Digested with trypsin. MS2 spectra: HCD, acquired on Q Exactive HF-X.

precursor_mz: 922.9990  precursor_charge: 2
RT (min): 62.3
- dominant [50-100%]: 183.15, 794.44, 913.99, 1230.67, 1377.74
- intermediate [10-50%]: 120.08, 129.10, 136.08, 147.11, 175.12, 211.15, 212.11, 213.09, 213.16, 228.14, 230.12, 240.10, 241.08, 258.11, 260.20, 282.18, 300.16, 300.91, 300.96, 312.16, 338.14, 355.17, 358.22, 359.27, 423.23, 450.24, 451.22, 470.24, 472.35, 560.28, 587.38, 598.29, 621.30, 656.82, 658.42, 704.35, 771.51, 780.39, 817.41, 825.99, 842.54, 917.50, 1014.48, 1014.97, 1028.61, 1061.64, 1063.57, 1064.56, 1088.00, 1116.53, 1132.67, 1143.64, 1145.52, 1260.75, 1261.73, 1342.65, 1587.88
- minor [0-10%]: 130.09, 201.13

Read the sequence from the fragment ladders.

The precursor, m/z 922.9990 with charge state 2+, has neutral mass 1843.983 Da.

y ladder from the C-terminus, baseline water + proton = 19.018:
y1 147.11: +128.09 = K
y2 260.20: +113.09 = L/I
y3 359.27: +99.07 = V
y4 472.35: +113.08 = L/I
y5 587.38: +115.03 = D
y6 658.42: +71.04 = A
y7 771.51: +113.09 = L/I
y8 842.54: +71.03 = A
y? 1028.61: +186.07 = a gap that may be W, or A + D, or E + G (this step gives no order)
y? 1143.64: +115.03 = D
y? 1230.67: +87.03 = S
y? 1377.74: +147.07 = F
y? 1587.88: +210.14 = a gap that may be L/I + P (this step gives no order)
What remains between the final y ion and the whole peptide (MH+)? 257.11 = a gap that may be A + W, or E + Q (this step gives no order)

From the N-terminus, the b series, with one proton (1.007) as its origin:
b2 258.11: +257.10 = a gap that may be A + W, or E + Q (this step gives no order)
b3 355.17: +97.06 = P

Between the cleavages of b 355.17 and y 1377.74, by the precursor mass: 113.09 = L/I

These steps get as far as (257.10 Da)PLFSD(186.07 Da)ALADLVLK, leaving the gaps open. Read L as L or I.

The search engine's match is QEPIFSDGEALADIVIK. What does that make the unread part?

Gap 257.10 -> QE (257.101)
Gap 186.07 -> GE (186.064)
Total: 1843.957 Da calculated, 1843.983 Da from the precursor.

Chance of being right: 0.99
Fragment annotation:
immonium F: 120.08
y(1)-H2O: 129.10
y(1)-NH3: 130.09
y(1): 147.11
int PI-CO: 183.15
int PI: 211.15
int IV: 213.16
a(2): 230.12
b(2)-H2O: 240.10
b(2)-NH3: 241.08
b(2): 258.11
y(2): 260.20
int LAD: 300.16
b(3)-NH3: 338.14
b(3): 355.17
int PIF: 358.22
y(3): 359.27
b(4)-H2O: 450.24
b(4)-NH3: 451.22
y(4): 472.35
int PIFSD: 560.28
y(5): 587.38
b(5)-NH3: 598.29
y(6): 658.42
y(7): 771.51
y(15)++: 794.44
y(8): 842.54
prec-H2O++: 913.99
y(10): 1028.61
y(11): 1143.64
y(12): 1230.67
y(13): 1377.74
y(15): 1587.88